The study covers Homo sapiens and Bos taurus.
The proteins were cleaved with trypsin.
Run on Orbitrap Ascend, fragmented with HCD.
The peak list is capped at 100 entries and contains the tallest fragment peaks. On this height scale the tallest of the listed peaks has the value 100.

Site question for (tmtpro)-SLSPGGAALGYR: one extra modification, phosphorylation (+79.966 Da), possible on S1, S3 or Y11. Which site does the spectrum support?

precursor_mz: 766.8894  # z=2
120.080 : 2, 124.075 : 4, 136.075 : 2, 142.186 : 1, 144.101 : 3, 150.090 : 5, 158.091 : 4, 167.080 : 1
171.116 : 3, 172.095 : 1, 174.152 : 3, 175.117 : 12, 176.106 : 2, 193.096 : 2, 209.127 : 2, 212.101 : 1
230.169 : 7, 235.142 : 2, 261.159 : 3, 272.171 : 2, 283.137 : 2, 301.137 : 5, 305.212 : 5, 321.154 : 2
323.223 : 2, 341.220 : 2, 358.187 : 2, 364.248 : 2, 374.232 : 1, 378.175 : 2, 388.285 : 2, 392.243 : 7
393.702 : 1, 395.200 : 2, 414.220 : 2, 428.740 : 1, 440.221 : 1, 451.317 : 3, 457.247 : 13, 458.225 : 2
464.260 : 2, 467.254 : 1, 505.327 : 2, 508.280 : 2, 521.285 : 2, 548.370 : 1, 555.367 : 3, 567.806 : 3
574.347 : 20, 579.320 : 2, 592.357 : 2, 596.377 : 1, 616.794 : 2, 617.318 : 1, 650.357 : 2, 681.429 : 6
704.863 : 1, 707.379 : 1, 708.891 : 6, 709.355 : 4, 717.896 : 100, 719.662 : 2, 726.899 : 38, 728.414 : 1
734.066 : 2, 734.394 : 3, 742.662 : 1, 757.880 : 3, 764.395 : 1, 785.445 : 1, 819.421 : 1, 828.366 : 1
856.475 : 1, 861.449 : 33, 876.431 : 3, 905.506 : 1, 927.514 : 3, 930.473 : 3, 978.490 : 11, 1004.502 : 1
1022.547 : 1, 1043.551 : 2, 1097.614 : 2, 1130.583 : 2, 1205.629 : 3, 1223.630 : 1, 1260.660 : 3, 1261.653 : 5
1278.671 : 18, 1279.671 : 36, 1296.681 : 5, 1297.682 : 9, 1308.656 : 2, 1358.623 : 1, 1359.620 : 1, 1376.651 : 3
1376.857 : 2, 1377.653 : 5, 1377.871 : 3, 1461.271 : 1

Modified at S3: (tmtpro)-SLS(ph)PGGAALGYR. The signal assigned to b1 at 392.243 and b2 at 505.327 is compatible with S3 and not with S1. Fits S3, not Y11: y3 at 395.200, y4 at 508.280 and y9 at 861.449.

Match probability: 99%
Annotated peaks:
* 136.075 = imm. Y
* 158.091 = y1-NH3
* 175.117 = y1
* 212.101 = internal PGG
* 283.137 = internal PGGA
* 305.212 = cleaved tag
* 321.154 = y2-NH3
* 364.248 = a1
* 378.175 = y3-NH3
* 392.243 = b1
* 395.200 = y3
* 467.254 = internal PGGAAL
* 505.327 = b2
* 508.280 = y4
* 574.347 = b3-H3PO4
* 579.320 = y5
* 650.357 = y6
* 707.379 = y7
* 717.896 = prec-H3PO4++
* 728.414 = b5-H3PO4
* 757.880 = prec-H2O++
* 764.395 = y8
* 785.445 = b6-H3PO4
* 856.475 = b7-H3PO4
* 861.449 = y9
* 927.514 = b8-H3PO4
* 930.473 = y10-H3PO4
* 1043.551 = y11-H3PO4
* 1097.614 = b10-H3PO4